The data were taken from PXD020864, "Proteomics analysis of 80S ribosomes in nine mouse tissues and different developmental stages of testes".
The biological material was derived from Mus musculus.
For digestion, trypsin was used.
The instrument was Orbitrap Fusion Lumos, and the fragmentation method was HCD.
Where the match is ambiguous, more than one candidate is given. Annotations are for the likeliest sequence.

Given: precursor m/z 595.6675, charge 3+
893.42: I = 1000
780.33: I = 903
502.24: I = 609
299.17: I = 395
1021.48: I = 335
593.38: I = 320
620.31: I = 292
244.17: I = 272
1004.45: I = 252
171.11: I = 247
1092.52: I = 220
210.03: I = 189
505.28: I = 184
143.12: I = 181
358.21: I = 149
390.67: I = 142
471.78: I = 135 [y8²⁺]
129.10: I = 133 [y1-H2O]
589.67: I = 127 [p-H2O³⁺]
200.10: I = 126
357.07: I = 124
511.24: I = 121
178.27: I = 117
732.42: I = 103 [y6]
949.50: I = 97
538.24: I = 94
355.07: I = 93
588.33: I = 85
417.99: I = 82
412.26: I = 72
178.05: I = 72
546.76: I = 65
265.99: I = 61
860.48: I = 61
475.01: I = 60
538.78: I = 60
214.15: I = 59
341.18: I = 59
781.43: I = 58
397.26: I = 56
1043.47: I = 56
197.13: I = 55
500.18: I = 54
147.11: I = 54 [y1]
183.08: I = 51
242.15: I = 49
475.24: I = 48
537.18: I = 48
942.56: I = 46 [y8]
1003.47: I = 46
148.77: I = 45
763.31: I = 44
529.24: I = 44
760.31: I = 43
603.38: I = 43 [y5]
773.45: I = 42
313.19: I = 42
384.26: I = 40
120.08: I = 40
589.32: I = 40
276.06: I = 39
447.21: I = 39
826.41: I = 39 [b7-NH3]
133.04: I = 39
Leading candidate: QWKIEGTPLETVQKK
Reliability: 90%
Elemental formula: C81H133N21O24 | Monoisotopic mass: 1783.9832 Da | Share of listed intensity explained: 8% | Bond coverage: 4 of 14 | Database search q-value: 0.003 | Precursor neutral mass: 1783.981 Da | Residues the ladder does not order: Q1-T7, P8-L9, T11-K14
Another precursor seems to contribute: VAQLC(+57.02)DFNPK, charge 2, m/z 596.29; its peaks: 171.11 -> b2; 244.17 -> y2; 299.17 -> b3; 358.21 -> y3; 412.26 -> b4; 505.28 -> y4; 620.31 -> y5; 780.33 -> y6; 893.42 -> y7; 1021.48 -> y8; 1092.52 -> y9